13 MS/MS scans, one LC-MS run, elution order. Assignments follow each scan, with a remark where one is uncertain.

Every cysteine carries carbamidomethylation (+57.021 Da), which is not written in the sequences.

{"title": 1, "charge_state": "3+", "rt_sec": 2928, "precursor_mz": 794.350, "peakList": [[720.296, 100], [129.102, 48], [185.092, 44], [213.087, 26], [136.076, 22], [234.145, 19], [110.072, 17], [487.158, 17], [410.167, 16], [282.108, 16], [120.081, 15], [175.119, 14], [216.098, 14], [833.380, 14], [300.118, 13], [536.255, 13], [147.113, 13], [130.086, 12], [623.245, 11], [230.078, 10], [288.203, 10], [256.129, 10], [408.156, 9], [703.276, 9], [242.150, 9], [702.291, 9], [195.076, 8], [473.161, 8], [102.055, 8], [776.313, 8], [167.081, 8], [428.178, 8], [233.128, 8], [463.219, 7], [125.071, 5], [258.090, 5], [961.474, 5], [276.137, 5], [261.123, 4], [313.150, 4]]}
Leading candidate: DPSQIDNNEPYM[+15.9949]KIPCNDSK, probability 0.99
Mods: oxidation on M12 | Elemental formula: C98H153N27O38S2 | Organism: Homo sapiens
Peak identities:
mz,ion
102.055,Imm-E
129.102,y(1)-H2O
130.086,y(1)-NH3
136.076,Imm-Y
147.113,y(1)
185.092,a(2)
195.076,b(2)-H2O
213.087,b(2)
216.098,int. SQ
230.078,int. DN
233.128,int. PY-CO
234.145,y(2)
242.150,int. QI
258.090,int. PC
261.123,int. PY
276.137,int. M[+15.9949]K
282.108,b(3)-H2O
300.118,b(3)
313.150,int. PSQ
408.156,int. PYM[+15.9949]
410.167,b(4)-H2O
428.178,b(4)
463.219,y(4)
473.161,int. DNNE
487.158,int. PCND
536.255,int. PYM[+15.9949]K
623.245,y(5)
702.291,y(6)-H2O
703.276,y(6)-NH3
720.296,y(6)
833.380,y(7)
961.474,y(8)

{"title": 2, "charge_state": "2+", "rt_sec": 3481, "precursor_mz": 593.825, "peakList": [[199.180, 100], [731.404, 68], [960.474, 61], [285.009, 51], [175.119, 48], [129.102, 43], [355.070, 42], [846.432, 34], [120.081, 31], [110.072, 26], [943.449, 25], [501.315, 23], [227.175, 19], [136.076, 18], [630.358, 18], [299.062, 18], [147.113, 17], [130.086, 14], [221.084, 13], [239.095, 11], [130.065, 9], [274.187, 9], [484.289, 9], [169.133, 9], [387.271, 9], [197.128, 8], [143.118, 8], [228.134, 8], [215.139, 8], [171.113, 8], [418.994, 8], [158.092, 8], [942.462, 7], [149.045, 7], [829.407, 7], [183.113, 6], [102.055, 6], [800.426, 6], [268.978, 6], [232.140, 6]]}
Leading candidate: IINN[+0.9840]TENLVR, probability 0.99
Mods: deamidation on N4 | Elemental formula: C50H87N15O18 | Organism: Homo sapiens
Peak identities:
mz,ion
102.055,Imm-E
158.092,y(1)-NH3
175.119,y(1)
199.180,a(2)
227.175,b(2)
228.134,int. IN
274.187,y(2)
387.271,y(3)
484.289,y(4)-NH3
501.315,y(4)
630.358,y(5)
731.404,y(6)
829.407,y(7)-NH3
846.432,y(7)
942.462,y(8)-H2O
943.449,y(8)-NH3
960.474,y(8)

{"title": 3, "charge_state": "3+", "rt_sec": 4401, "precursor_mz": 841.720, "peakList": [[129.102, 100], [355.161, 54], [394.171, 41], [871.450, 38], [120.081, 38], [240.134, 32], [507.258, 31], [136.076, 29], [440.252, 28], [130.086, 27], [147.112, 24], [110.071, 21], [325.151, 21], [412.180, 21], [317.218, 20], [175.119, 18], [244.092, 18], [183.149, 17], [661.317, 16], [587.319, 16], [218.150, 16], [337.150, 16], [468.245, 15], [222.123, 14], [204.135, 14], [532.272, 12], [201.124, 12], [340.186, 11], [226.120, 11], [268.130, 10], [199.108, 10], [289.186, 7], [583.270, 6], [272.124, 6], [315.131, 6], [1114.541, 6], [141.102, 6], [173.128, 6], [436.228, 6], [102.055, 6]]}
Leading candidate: Q[+0.9840]KDIFAMDDKSENEPIENEAAK, probability 0.85 / anything else, probability 0.15
Mods: deamidation on Q1 | Elemental formula: C106H167N27O42S | Organism: Homo sapiens
Peak identities:
mz,ion
102.055,a(1)
120.081,Imm-F
129.102,y(1)-H2O
130.086,y(1)-NH3
147.112,y(1)
201.124,y(2)-NH3
218.150,y(2)
240.134,b(2)-H2O
272.124,int. EAA
289.186,y(3)
315.131,int. NEA
340.186,int. EPI
355.161,b(3)-H2O
436.228,y(8)++
468.245,b(4)-H2O
532.272,y(5)
583.270,int. PIENE
661.317,y(6)
871.450,y(8)
1114.541,y(10)

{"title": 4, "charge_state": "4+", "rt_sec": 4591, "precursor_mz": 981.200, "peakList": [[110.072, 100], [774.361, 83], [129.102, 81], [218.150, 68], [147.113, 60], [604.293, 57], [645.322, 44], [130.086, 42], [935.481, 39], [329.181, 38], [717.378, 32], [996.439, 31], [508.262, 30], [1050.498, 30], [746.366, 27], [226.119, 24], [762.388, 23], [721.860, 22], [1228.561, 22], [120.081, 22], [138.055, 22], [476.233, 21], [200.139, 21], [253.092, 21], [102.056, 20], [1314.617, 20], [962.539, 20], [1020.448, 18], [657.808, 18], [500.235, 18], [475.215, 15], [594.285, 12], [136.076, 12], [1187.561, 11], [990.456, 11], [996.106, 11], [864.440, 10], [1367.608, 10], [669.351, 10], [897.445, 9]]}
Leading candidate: DRVHHEPQLSDKVHNDAQSFDYDHDAFLGAEEAK with an M+1 precursor, probability 0.55 / DRVHHEPQLSDKVHN[+0.9840]DAQSFDYDHDAFLGAEEAK, probability 0.30 / anything else, probability 0.15
Organism: Homo sapiens
Peak identities, assuming the first:
mz,ion
102.056,Imm-E
110.072,Imm-H
120.081,Imm-F
129.102,y(1)-H2O
130.086,y(1)-NH3
136.076,Imm-Y
147.113,y(1)
200.139,y(2)-H2O
218.150,y(2)
226.119,int. PQ
253.092,int. DH
329.181,y(3)-H2O
476.233,y(4)
500.235,b(8)++
508.262,b(4)
594.285,y(11)++
604.293,y(6)
645.322,b(5)
657.808,b(11)++
669.351,int. PQLSDK
717.378,y(7)
721.860,b(12)++
746.366,a(6)
762.388,b(13)-H2O++
774.361,b(6)
864.440,y(8)
935.481,y(9)
996.106,b(25)+++
996.439,b(25)+++ M+1
1050.498,y(10)
1187.561,y(11)
1228.561,b(21)++
1314.617,b(11)
1367.608,b(23)++

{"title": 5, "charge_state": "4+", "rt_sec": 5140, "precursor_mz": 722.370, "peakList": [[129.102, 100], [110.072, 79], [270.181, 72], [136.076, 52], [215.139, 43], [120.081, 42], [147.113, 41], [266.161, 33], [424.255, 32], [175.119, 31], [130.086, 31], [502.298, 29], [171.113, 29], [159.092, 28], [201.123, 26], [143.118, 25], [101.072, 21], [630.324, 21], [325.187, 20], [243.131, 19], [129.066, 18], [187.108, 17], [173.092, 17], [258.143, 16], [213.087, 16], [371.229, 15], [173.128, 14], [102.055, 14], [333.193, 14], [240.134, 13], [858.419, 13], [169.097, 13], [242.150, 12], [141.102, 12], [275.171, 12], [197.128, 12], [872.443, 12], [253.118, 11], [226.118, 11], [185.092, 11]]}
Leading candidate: IETWHKPDLGTQENVHKLEPEAWK with an M+1 precursor, probability 0.60 / anything else, probability 0.40
Peak identities:
mz,ion
101.072,Imm-Q
102.055,Imm-E
110.072,Imm-H
129.102,y(1)-H2O
130.086,y(1)-NH3
147.113,y(1)
159.092,Imm-W
215.139,a(2)
243.131,b(2)
333.193,y(2)
371.229,int. KLE
630.324,y(5)
872.443,y(7)

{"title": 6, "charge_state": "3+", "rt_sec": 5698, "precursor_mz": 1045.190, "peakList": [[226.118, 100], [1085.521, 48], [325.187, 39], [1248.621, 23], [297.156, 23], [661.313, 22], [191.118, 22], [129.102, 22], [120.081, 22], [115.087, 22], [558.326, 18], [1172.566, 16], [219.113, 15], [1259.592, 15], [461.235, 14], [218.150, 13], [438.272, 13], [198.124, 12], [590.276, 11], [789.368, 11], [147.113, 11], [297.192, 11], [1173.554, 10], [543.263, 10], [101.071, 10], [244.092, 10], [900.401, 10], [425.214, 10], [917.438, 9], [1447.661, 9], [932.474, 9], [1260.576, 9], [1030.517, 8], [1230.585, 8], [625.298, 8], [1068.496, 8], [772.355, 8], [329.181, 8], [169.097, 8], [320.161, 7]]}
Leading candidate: AFTGEGQKLGSTAPQVLSTSSPAQQAENEAK with an M+1 precursor, probability 0.90
Mods: none | Elemental formula: C132H214N38O50 | Organism: Homo sapiens
Peak identities:
mz,ion
101.071,Imm-Q
120.081,Imm-F
129.102,y(1)-H2O
147.113,y(1)
169.097,int. AP
191.118,a(2)
198.124,int. PQ-CO
218.150,y(2)
219.113,b(2)
226.118,int. PQ
244.092,int. EN
297.156,int. APQ
320.161,b(3)
325.187,int. PQV
329.181,y(3)-H2O
425.214,int. PAQQ
438.272,int. PQVL
461.235,y(4)
543.263,y(10)++
590.276,y(5)
625.298,int. PAQQAE
661.313,y(6)
772.355,y(7)-NH3
789.368,y(7)
900.401,y(8)-NH3
917.438,y(8)
932.474,b(9)
1068.496,y(10)-NH3
1085.521,y(10)
1172.566,y(11)
1248.621,b(13)
1259.592,y(12)
1447.661,y(14)

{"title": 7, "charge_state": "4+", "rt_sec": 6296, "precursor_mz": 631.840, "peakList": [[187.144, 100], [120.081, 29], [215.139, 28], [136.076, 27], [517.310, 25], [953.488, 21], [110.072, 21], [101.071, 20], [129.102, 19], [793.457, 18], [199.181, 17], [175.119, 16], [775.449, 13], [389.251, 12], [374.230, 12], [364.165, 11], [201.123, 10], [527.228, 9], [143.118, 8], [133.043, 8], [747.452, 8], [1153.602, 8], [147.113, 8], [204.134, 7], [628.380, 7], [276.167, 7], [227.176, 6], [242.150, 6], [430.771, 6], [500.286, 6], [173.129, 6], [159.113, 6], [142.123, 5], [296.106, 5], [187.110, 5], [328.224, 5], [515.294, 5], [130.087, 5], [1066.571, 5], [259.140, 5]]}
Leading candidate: TLLLQ[+0.9840]GHHDKVQSLCYLQLTR, probability 0.45 / TLLLQGHHDKVQ[+0.9840]SLCYLQLTR, probability 0.40 / TLLLQGHHDKVQSLCYLQLTR with an M+1 precursor, probability 0.10
Organism: Homo sapiens
Peak identities, assuming the first:
mz,ion
101.071,Imm-Q
110.072,Imm-H
133.043,Imm-C(cam)
136.076,Imm-Y
173.129,int. SL-CO
175.119,y(1)
187.144,a(2)
199.181,int. LL-CO
201.123,int. SL
215.139,b(2)
227.176,int. LL
242.150,int. LQ
259.140,y(2)-NH3
276.167,y(2)
328.224,b(3)
389.251,y(3)
500.286,y(4)-NH3
517.310,y(4)
775.449,y(6)-H2O
793.457,y(6)
953.488,y(7)
1066.571,y(8)
1153.602,y(9)

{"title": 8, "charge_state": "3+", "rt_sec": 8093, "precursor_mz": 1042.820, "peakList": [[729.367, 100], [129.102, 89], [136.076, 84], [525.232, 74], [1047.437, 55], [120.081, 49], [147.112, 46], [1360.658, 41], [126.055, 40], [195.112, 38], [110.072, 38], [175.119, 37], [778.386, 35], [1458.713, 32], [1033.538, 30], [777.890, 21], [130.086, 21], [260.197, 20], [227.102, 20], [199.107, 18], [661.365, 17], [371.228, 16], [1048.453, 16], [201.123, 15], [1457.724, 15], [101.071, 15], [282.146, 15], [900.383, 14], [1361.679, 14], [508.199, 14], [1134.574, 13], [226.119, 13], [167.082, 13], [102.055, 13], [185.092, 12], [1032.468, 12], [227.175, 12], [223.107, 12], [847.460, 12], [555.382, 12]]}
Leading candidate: KNDFYSYEPPSENPPPETGESVCLQLK with an M+1 precursor, probability 0.90
Mods: only the fixed ones | Elemental formula: C138H205N33O48S | Organism: Homo sapiens
Peak identities:
mz,ion
101.071,Imm-Q
102.055,Imm-E
120.081,Imm-F
129.102,y(1)-H2O
130.086,y(1)-NH3
136.076,Imm-Y
147.112,y(1)
167.082,int. PS-H2O
185.092,int. PS
195.112,int. PP
199.107,int. EP-CO
226.119,b(2)-NH3
227.102,int. EP
260.197,y(2)
282.146,int. PPS
371.228,y(3)-NH3
525.232,int. PPSEN
661.365,y(5)
729.367,y(13)++
777.890,y(14)++
778.386,y(14)++ M+1
847.460,y(7)
900.383,b(7)-H2O
1033.538,y(9)
1047.437,b(8)
1134.574,y(10)
1360.658,y(12)
1457.724,y(13)

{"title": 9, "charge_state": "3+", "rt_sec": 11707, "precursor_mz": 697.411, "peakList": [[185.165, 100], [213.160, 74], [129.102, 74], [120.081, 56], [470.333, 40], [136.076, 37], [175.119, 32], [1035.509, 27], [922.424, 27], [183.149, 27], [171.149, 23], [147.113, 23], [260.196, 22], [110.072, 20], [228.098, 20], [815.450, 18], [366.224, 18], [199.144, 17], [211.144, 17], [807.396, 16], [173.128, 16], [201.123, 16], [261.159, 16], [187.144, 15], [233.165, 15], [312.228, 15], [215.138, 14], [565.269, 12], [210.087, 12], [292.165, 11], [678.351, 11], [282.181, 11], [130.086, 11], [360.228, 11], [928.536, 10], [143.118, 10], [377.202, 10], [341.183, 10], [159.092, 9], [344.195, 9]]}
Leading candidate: IVVLFYKAEVLSEEPILK, probability 0.90
Mods: none | Elemental formula: C101H164N20O27 | Organism: Homo sapiens
Peak identities:
mz,ion
120.081,Imm-F
129.102,y(1)-H2O
130.086,y(1)-NH3
136.076,Imm-Y
147.113,y(1)
171.149,int. VV-CO
173.128,int. LS-CO
183.149,int. PI-CO
185.165,a(2)
187.144,y(3)++
199.144,int. VV
201.123,int. LS
211.144,int. PI
213.160,b(2)
233.165,int. LF-CO
260.196,y(2)
261.159,int. LF
292.165,int. YK
312.228,b(3)
360.228,int. VLF
470.333,y(4)
815.450,y(7)
928.536,y(8)

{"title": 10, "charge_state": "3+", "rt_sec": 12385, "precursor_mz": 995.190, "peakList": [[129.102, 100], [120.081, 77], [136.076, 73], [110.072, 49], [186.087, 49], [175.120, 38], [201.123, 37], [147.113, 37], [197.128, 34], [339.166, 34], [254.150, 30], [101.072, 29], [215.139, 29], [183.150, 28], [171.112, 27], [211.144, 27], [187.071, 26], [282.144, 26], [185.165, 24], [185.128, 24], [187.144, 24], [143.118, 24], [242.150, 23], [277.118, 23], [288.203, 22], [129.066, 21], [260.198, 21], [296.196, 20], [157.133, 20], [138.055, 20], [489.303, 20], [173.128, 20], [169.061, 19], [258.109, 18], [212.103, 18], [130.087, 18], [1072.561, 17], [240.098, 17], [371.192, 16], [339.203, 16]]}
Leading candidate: EGLGQGQSLEQLEALVQTKDQEIQTLK, probability 0.60 / anything else, probability 0.40
Peak identities:
mz,ion
101.072,Imm-Q
129.102,y(1)-H2O
130.087,y(1)-NH3
147.113,y(1)
169.061,b(2)-H2O
187.071,b(2)
260.198,y(2)
282.144,b(3)-H2O
339.166,b(4)-H2O
489.303,y(4)

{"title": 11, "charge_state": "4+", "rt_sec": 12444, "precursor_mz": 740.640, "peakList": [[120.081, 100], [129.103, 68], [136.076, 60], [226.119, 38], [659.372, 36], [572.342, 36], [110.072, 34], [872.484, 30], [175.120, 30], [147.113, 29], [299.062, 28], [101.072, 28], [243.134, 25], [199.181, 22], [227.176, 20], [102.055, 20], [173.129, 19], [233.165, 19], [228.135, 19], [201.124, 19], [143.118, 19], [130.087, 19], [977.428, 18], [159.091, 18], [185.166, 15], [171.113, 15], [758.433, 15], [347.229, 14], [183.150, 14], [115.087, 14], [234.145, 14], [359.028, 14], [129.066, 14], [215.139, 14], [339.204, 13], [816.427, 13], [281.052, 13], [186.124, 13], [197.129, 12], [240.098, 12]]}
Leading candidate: IFTHDSFEKAELSVLEQLNVSPQISK, probability 0.90
Mods: none | Elemental formula: C133H211N33O43 | Organism: Homo sapiens
Peak identities:
mz,ion
101.072,Imm-Q
102.055,Imm-E
110.072,Imm-H
120.081,Imm-F
129.103,y(1)-H2O
130.087,y(1)-NH3
147.113,y(1)
233.165,a(2)
234.145,y(2)
339.204,int. PQI
347.229,y(3)
572.342,y(5)
659.372,y(6)
872.484,y(8)

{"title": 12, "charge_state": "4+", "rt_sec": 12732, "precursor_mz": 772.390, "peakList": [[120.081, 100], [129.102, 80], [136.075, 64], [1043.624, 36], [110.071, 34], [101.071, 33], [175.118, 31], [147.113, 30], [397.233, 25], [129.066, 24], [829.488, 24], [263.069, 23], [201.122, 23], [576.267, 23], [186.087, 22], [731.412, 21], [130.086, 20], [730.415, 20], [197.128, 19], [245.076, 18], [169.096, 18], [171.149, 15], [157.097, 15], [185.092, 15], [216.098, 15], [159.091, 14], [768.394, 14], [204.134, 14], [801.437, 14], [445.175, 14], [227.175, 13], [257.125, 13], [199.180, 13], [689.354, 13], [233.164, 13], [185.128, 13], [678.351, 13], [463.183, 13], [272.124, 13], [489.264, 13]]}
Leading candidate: M[+15.9949]DSLLIAGQINTYCQNIKEFTAQNLGK, probability 0.90
Mods: oxidation on M1 | Elemental formula: C133H216N36O44S2 | Organism: Homo sapiens
Peak identities:
mz,ion
101.071,Imm-Q
120.081,Imm-F
129.102,y(1)-H2O
130.086,y(1)-NH3
136.075,Imm-Y
147.113,y(1)
204.134,y(2)
257.125,int. AGQ
263.069,b(2)
445.175,b(4)-H2O
463.183,b(4)
576.267,b(5)
689.354,b(6)
731.412,y(7)

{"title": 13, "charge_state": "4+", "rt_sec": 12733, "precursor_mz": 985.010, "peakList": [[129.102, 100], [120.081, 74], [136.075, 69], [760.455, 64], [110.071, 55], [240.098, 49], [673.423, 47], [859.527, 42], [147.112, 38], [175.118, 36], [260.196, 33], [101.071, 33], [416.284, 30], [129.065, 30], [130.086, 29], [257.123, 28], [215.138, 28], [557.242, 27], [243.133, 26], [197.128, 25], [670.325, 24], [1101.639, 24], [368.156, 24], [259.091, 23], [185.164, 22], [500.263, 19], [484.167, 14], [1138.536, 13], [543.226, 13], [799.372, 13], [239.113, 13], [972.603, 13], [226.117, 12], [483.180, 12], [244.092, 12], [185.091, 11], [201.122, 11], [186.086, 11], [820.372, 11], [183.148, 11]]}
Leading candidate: ANSHFIEEQQAQQQLIVEQQDEQLELVSGSIGVLK with an M+1 precursor, probability 0.85 / anything else, probability 0.15
Mods: none | Elemental formula: C170H275N47O60 | Organism: Homo sapiens
Peak identities:
mz,ion
101.071,Imm-Q
110.071,Imm-H
120.081,Imm-F
129.102,y(1)-H2O
130.086,y(1)-NH3
147.112,y(1)
186.086,b(2)
201.122,int. SI
215.138,int. IE-CO
243.133,int. IE
244.092,int. QD
257.123,int. QQ
259.091,int. EE
260.196,y(2)
416.284,y(4)
557.242,b(5)
670.325,b(6)
673.423,y(7)
760.455,y(8)
799.372,b(7)
820.372,b(14)++
859.527,y(9)
972.603,y(10)
1101.639,y(11)

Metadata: Biological source: Homo sapiens. Experimental condition: strain: HUVEC (primary human umbilical vein endothelial cells); material: endothelial cells; treatment: interleukin 1-beta; extract: cytoplasmic fraction; method: Q Exactive, data-dependent acquisition, label-free. Digestion enzyme: trypsin. Precursor fragmentation: HCD.